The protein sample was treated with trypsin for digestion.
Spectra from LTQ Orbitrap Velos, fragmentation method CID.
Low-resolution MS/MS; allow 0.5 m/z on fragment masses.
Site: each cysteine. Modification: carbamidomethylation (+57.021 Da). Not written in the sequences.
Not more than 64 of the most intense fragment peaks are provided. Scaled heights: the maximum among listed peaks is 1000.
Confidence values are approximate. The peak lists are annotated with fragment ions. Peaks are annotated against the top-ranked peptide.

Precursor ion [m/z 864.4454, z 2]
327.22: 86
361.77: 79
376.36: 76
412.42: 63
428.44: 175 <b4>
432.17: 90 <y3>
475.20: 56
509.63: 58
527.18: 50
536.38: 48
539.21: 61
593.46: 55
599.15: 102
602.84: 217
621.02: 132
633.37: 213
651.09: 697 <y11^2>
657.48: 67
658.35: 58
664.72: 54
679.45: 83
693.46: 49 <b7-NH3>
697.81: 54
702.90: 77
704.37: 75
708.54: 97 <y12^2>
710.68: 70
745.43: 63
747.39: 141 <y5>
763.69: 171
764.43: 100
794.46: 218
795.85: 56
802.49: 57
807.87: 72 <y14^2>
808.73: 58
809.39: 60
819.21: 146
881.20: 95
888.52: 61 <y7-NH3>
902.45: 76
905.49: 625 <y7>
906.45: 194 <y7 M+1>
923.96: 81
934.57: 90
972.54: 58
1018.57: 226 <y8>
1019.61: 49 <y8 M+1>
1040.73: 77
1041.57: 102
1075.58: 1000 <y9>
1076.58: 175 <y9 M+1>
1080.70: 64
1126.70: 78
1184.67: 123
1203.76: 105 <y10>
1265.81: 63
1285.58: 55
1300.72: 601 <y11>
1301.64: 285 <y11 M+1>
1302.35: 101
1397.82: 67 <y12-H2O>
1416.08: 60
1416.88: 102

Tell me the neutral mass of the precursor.
1726.876 Da, i.e. (m/z − 1.00728) × 2.

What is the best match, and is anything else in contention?
IAQDPKGLGTWEAWR
Conf.: 99%